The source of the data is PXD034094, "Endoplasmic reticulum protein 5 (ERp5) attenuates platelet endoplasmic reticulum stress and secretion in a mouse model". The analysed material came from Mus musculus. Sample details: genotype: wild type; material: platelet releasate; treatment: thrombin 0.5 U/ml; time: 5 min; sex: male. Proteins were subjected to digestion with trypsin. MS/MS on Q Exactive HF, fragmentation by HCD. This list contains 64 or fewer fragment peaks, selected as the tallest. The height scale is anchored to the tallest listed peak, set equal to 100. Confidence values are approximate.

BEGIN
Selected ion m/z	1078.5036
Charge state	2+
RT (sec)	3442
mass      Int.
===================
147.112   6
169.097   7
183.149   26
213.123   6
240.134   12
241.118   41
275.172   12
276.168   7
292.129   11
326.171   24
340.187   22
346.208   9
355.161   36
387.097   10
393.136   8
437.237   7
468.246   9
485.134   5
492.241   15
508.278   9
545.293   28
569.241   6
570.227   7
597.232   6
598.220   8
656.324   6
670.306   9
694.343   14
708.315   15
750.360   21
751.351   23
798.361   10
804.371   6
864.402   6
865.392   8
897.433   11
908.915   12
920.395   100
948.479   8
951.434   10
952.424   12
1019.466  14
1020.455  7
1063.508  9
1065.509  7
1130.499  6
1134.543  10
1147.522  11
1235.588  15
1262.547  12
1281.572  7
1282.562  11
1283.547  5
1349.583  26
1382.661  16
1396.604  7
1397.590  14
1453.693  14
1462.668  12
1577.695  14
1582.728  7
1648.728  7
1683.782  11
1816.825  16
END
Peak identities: 276.168 y2; 492.241 y4; 708.315 y6; 920.395 y8; 1019.466 y9; 1147.522 y10; 1262.547 y11; 1349.583 y12; 1462.668 y13; 1577.695 y14; 1648.728 y15; 1816.825 y17; 908.915 y17(2+); 241.118 b2; 340.187 b3; 437.237 b4; 508.278 b5; 694.343 b7; 1130.499 y10-17; 213.123 a2; 169.097 int PA; 240.134 int PAA; 355.161 int PAAD; 468.246 int PAADL
Best hit: [Delta:H(2)C(2)]-VDVPAADLSDQVPDTDSETR
Match confidence: probable, 85%
Modified residues: an acetaldehyde adduct on the N-terminus
Calculated monoisotopic mass: 2154.9917 Da
Precursor error: +0.4 ppm
Share of listed intensity explained: 50%
Taxon: Mus musculus
Observed mass: 2154.993 Da